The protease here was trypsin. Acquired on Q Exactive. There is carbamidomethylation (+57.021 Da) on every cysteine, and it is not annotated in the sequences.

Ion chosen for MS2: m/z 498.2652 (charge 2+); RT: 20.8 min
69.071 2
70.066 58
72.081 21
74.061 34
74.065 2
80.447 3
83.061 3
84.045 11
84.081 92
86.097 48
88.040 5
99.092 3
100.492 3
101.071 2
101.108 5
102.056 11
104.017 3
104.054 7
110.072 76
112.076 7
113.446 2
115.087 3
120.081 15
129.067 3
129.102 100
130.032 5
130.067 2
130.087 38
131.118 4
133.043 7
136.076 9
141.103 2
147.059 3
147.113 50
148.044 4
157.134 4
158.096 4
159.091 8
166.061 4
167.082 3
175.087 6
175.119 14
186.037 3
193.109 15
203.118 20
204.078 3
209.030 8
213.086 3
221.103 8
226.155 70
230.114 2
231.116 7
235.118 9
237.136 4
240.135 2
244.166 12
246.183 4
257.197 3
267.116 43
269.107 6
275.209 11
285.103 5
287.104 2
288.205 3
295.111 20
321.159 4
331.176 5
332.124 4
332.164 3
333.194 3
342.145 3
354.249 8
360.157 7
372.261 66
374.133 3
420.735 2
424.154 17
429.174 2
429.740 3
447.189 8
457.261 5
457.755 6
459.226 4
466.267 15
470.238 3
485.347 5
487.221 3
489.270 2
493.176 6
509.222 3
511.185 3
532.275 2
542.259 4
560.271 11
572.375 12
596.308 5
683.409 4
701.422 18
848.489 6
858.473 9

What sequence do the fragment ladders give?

Precursor m/z 498.2652, charge 2+, neutral mass 994.516 Da.

y ladder, starting at 19.018 for water plus a proton, read from the C-terminus:
y1 147.113: +128.095 = K
y2 275.209: +128.096 = K
y3 372.261: +97.052 = P
y4 485.347: +113.086 = L/I
y5 572.375: +87.028 = S
y6 701.422: +129.047 = E
y7 848.489: +147.067 = F
Delta mass, final y ion to intact peptide (MH+): 147.03 = M(+15.99)

b ions, from the N-terminus, starting at a proton (1.007):
b2 295.111: +294.104 = a gap consistent with F + M(+15.99), or M + Y
b3 424.154: +129.043 = E
b4 511.185: +87.031 = S

The match is the peptide M(+15.99)FESIPKK. Its calculated mass is 994.516 Da. The mass differences alone cannot distinguish L from I.

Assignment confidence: 99%
Fragment matches:
mz,ion
129.102,y1-H2O
84.081,imm(K-NH3)
372.261,y3
70.066,imm(P)
147.113,y1
86.097,imm(L/I)
267.116,a2
130.087,y1-NH3
295.111,b2
701.422,y6
424.154,b3
120.081,imm(F)
466.267,precursor-CH4SO++
572.375,y5
560.271,b5-CH4SO
84.045,imm(E-H2O)
275.209,y2
102.056,imm(E)
447.189,b4-CH4SO
354.249,y3-H2O
360.157,b3-CH4SO
104.054,imm(M)
493.176,b4-H2O
848.489,y7
485.347,y4
101.108,imm(K)
683.409,y6-H2O
511.185,b4
257.197,y2-H2O